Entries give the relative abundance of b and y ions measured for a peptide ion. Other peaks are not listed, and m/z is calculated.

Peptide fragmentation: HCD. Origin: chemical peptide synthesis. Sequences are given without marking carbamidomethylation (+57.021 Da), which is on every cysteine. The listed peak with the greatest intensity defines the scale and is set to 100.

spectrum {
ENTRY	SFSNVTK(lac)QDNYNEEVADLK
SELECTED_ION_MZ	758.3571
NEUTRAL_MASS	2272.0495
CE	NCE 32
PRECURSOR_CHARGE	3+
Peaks
1) 1728.735 (7) [b14+]
2) 1599.692 (4) [b13+]
3) 1437.649 (5) [y12+]
4) 1356.607 (4) [b11+]
5) 1309.591 (22) [y11+]
6) 1194.564 (15) [y10+]
7) 1193.543 (2) [b10+]
8) 1080.521 (23) [y9+]
9) 949.924 (6) [b16++]
10) 919.444 (9) [y15++]
11) 917.457 (100) [y8+]
12) 914.405 (3) [b15++]
13) 869.910 (10) [y14++]
14) 836.415 (21) [b7+]
15) 819.386 (12) [y13++]
16) 803.415 (87) [y7+]
17) 674.372 (60) [y6+]
18) 655.299 (2) [y11++]
19) 636.299 (6) [b6+]
20) 597.786 (4) [y10++]
21) 545.329 (46) [y5+]
22) 540.764 (2) [y9++]
23) 535.251 (44) [b5+]
24) 482.740 (1) [b8++]
25) 446.261 (69) [y4+]
26) 436.183 (15) [b4+]
27) 418.711 (11) [b7++]
28) 402.211 (3) [y7++]
29) 375.224 (31) [y3+]
30) 322.140 (9) [b3+]
31) 260.197 (83) [y2+]
32) 235.108 (78) [b2+]
33) 147.113 (77) [y1+]
}

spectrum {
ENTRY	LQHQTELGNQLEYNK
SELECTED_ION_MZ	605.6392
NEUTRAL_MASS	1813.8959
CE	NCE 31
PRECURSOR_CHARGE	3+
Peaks
1) 1207.595 (1) [y10+]
2) 1149.565 (2) [b10+]
3) 1078.553 (2) [y9+]
4) 1021.506 (7) [b9+]
5) 965.469 (100) [y8+]
6) 908.447 (22) [y7+]
7) 907.463 (18) [b8+]
8) 851.413 (1) [y14++]
9) 850.442 (16) [b7+]
10) 794.404 (16) [y6+]
11) 777.881 (3) [b13++]
12) 737.358 (27) [b6+]
13) 696.349 (2) [b12++]
14) 666.346 (30) [y5+]
15) 608.315 (9) [b5+]
16) 575.286 (8) [b10++]
17) 553.262 (37) [y4+]
18) 511.257 (9) [b9++]
19) 507.267 (12) [b4+]
20) 483.238 (14) [y8++]
21) 454.727 (8) [y7++]
22) 454.235 (1) [b8++]
23) 425.725 (5) [b7++]
24) 424.219 (26) [y3+]
25) 397.706 (2) [y6++]
26) 379.209 (10) [b3+]
27) 369.182 (14) [b6++]
28) 333.676 (3) [y5++]
29) 304.661 (7) [b5++]
30) 261.156 (21) [y2+]
31) 242.150 (5) [b2+]
32) 147.113 (22) [y1+]
}

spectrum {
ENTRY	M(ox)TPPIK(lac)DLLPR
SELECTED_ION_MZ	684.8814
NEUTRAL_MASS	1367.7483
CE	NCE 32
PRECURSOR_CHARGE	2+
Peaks
1) 1120.672 (37) [y9+]
2) 1097.591 (2) [b9+]
3) 1023.620 (19) [y8+]
4) 926.567 (1) [y7+]
5) 871.423 (1) [b7+]
6) 813.483 (6) [y6+]
7) 756.396 (1) [b6+]
8) 611.364 (3) [y10++]
9) 560.840 (100) [y9++]
10) 556.280 (1) [b5+]
11) 549.299 (1) [b9++]
12) 512.313 (12) [y8++]
13) 498.340 (6) [y4+]
14) 463.787 (2) [y7++]
15) 443.196 (1) [b4+]
16) 385.256 (3) [y3+]
17) 346.143 (3) [b3+]
18) 272.172 (12) [y2+]
19) 249.090 (13) [b2+]
20) 175.119 (11) [y1+]
}

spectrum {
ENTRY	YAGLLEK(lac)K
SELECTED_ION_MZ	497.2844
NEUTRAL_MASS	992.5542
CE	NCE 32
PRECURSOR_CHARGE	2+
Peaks
1) 830.498 (43) [y7+]
2) 759.461 (100) [y6+]
3) 702.440 (10) [y5+]
4) 589.356 (48) [y4+]
5) 476.271 (25) [y3+]
6) 405.213 (11) [b4+]
7) 380.234 (1) [y6++]
8) 351.723 (2) [y5++]
9) 347.229 (52) [y2+]
10) 295.181 (3) [y4++]
11) 292.129 (47) [b3+]
12) 235.108 (67) [b2+]
13) 147.113 (43) [y1+]
}